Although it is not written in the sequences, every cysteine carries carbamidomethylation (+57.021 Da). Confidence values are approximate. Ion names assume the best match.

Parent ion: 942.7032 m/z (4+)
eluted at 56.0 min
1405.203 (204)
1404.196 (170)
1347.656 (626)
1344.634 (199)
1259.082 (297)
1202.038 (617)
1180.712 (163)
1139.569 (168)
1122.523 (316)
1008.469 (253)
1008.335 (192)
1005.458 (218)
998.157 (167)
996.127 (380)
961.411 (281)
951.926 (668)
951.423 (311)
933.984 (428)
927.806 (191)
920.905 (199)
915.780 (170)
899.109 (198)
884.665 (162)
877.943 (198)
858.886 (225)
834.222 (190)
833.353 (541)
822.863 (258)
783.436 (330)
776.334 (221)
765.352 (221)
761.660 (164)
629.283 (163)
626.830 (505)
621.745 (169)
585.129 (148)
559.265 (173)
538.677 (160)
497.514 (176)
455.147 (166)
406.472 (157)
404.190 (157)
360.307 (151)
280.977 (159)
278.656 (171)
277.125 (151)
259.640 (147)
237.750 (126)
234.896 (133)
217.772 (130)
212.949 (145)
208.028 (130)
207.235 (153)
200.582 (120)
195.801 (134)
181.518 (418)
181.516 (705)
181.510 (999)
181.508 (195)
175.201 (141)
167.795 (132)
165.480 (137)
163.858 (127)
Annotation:
| m/z | ion |
|---|---|
| 404.190 | y_3+ +NDR |
| 776.334 | y_6+ +WGE |
| 833.353 | y_7+ +G |
| 961.411 | y_8+ +Q |
| 765.352 | y_13++ |
| 822.863 | y_14++ +D |
| 951.423 | y_16++ +WA |
| 1202.038 | y_20++ |
| 783.436 | b_7+ |
| 1139.569 | b_11+ |
| 626.830 | b_12++ +L |
| 933.984 | b_17++ |
| 1347.656 | b_24++ |
| 1404.196 | b_25++ +I |
| 998.157 | b_27+++ +QG |
| 951.926 | y_16++ isotope |
Ranking:
1. ITRPTDVPDSGLLCDLLWADPDKDIQGWGENDR (confidence 90%)
Modified residues: only the fixed ones
Matched intensity: 36%
Bonds covered: 12 of 32
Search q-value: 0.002
Protein: Serine/threonine-protein phosphatase (CHLRE_06g292550v5, Q9XGU3)
Residues: 186-218
Protein's organism: Chlamydomonas reinhardtii
Neutral mass: 3766.784 Da
Order not fixed by the main ion series: I1-V7, P8-G11, C14-L17, W18-A19, P21-D24, W28-E30, N31-R33

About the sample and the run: Sample from Chlamydomonas reinhardtii. The sample: strain: CC-4422 (dhc1b-3, mt+); genotype: dhc1b-3 temperature-sensitive dynein-2 heavy chain mutant; material: cilia; treatment: 34 °C for 10 hours, in situ DSSO cross-linking; medium: Tris-acetate-phosphate (TAP); extract: DSSO cross-linked peptides, size exclusion chromatography fraction; fraction: SEC A2. Digest: trypsin. Run on Orbitrap Eclipse.